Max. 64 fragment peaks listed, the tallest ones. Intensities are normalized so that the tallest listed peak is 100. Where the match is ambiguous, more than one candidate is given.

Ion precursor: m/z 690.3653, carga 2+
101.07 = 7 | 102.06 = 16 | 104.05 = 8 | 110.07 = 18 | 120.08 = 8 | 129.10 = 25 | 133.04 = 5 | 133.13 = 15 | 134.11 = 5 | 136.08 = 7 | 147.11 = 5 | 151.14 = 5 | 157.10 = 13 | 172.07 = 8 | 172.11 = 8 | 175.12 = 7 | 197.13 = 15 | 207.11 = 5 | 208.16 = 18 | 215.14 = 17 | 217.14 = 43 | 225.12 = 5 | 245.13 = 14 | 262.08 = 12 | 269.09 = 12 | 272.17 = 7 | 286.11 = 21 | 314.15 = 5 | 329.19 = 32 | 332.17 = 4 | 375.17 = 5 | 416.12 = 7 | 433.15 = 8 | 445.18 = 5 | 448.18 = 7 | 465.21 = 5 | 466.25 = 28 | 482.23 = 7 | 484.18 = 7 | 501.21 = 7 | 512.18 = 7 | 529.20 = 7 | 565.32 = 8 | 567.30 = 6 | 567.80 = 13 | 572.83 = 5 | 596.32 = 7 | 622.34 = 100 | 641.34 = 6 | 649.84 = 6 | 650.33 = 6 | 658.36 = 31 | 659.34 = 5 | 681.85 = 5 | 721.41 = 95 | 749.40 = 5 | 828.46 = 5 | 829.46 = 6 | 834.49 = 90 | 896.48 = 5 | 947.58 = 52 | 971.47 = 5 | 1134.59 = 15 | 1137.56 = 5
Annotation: y1 +R at 175.12, y2 +P at 272.17, y3 +G at 329.19, y4 +H at 466.25, y5 +V at 565.32, y6 +G at 622.34, y7 +V at 721.41, y8 +L at 834.49, y9 +L at 947.58, b2 +GN at 172.07, b3 +N at 286.11, b4 +M(ox) at 433.15, y11-NH3(2+) at 596.32, b3-NH3 at 269.09, b4-NH3 at 416.12, b5-CH4SO at 482.23, b5-NH3 at 529.20, parent-CH4SO(2+) at 658.36, parent-NH3(2+) at 681.85, internal-VG-CO at 129.10, internal-VG at 157.10, internal-NM(ox) at 262.08, internal-NM(ox)L at 375.17, Imm-M at 104.05, Imm-H at 110.07
Call: GNNM(ox)LLVGVHGPR
Estimated confidence: confident
Formula: C58H98N20O17S
Precursor error: +1.5 ppm
Intensity explained: 65%
Protein: Filamin-A (FLNA, P21333)

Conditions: Organism of origin: Homo sapiens. Dynamic SILAC proteomics measured protein degradation rates in quiescent human primary fibroblasts that were wild type, ATG5 knockout or ATG7 knockout. Cells were labeled with heavy arginine and lysine for 0 to 6 days to compare basal autophagic flux between genotypes. Recorded for this sample: strain: HCA2-hTert; material: primary fibroblasts; genotype: ATG5 knockout; treatment: heavy SILAC labeling (13C6 Arg, 13C6 Lys); time: 4 days of labeling; medium: SILAC MEM with 15% dialyzed FBS; setting: confluent quiescent culture; fraction: 7. Fragmentation method: HCD.